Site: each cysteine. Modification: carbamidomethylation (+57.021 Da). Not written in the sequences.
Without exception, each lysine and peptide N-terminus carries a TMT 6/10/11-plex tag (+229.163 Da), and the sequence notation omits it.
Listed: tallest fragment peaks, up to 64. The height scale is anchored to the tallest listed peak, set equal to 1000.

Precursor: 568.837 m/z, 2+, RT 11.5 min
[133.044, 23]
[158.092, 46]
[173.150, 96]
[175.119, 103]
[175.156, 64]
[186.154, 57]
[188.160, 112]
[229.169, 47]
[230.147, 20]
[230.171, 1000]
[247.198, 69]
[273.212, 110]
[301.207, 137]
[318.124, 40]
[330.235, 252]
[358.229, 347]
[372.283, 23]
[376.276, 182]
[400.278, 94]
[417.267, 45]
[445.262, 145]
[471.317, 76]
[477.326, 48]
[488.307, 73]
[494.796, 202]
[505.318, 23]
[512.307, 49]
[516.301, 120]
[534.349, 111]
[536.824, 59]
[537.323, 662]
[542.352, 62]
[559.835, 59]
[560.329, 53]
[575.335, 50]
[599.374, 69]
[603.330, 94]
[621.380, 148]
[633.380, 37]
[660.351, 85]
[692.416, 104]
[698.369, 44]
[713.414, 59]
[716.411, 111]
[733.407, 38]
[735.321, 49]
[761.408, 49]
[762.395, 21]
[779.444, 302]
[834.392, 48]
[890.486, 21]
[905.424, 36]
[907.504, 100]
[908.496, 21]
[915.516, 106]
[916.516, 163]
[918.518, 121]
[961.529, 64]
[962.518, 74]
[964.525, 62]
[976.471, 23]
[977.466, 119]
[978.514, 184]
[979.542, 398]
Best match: QSASGTK (0.99)
Modified residues: only the fixed ones | Calculated monoisotopic mass: 1135.6603 Da | Intensity explained: 45% | Bond coverage: 6 of 6 | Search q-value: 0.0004 | Precursor neutral mass: 1135.659 Da
Ion assignments: y1 +K at 376.276, y2 +T at 477.326, y3 +G at 534.349, y4 +S at 621.380, y5 +A at 692.416, y6 +S at 779.444, b1 +Q at 358.229, b2 +S at 445.262, b3 +A at 516.301, b4 +S at 603.330, b5 +G at 660.351, b6 +T at 761.408, a1 at 330.235, a2 at 417.267, a3 at 488.307, a4 at 575.335, a6 at 733.407, parent-H2O^2+ at 559.835, parent-NH3^2+ at 560.329, whole tag at 230.171
Apparently also in the isolation window: AVAAGNSCR [z=2] - y1 at 175.119, b2 at 400.278, b3 at 471.317, b4 at 542.352, b5 at 599.374, b6 at 713.414, y7 at 735.321, y8 at 834.392

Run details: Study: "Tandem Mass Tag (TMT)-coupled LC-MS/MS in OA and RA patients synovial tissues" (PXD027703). The sample material stems from Homo sapiens. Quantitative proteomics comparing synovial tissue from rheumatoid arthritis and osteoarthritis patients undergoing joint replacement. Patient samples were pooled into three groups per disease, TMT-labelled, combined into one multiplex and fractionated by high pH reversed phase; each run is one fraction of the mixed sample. Sample conditions: run type: fraction series; material: synovial tissue; mixed groups: rheumatoid arthritis pools and osteoarthritis pools; extract: high pH reversed-phase peptide fraction. The sample was digested using trypsin. Which instrument and fragmentation? Q Exactive and HCD.